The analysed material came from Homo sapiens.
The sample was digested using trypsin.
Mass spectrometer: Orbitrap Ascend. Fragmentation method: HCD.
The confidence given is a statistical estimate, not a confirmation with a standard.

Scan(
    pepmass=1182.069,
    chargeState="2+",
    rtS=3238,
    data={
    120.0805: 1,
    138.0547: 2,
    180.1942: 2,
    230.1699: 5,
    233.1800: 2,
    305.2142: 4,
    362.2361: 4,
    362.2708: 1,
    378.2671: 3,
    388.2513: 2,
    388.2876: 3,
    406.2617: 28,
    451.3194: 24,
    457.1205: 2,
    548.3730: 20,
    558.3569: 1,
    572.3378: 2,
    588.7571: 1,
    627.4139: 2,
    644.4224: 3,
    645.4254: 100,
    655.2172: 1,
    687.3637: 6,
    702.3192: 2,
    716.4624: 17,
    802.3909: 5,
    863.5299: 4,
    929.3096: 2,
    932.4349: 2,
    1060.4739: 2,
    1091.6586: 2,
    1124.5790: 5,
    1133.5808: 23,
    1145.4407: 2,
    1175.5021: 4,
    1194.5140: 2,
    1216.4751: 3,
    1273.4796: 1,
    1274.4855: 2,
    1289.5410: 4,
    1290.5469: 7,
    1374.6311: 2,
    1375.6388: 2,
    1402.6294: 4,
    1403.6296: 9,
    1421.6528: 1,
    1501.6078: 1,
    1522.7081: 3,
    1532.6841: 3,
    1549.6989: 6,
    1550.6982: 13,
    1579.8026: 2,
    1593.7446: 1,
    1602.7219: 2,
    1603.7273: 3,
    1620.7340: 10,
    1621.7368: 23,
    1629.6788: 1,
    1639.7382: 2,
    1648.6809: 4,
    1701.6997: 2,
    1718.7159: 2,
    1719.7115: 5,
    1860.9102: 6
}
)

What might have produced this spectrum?
(+304.21)-TPS(+79.97)DDEEDNLFAPPK(+304.21) - probable, 95%

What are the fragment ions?
imm(F) 120.0805, whole tag 305.2142, a1 378.2671, b1 406.2617, y1 451.3194, y2 548.3730, b3-98 572.3378, y3-18 627.4139, y3 645.4254, b4-98 687.3637, y4 716.4624, b5-98 802.3909, y5 863.5299, b7-98 1060.4739, b8-98 1175.5021, b8 1273.4796, b8 M+1 1274.4855, b9-98 1289.5410, b10-98 1402.6294, b11-98 1549.6989, b12-98 1620.7340, b12-17 1701.6997, b12 1718.7159

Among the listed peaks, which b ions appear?
b1, b8 and b12.

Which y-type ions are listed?
y1, y2, y3, y4 and y5.

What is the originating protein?
WASH complex subunit 2A (WASHC2A, Q641Q2), residues 331 to 345 (other genes whose proteins hold it: 1).

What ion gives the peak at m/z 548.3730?
The m/z 548.3730 peak is y2, meaning the last 2 residues (PK), charge 1+.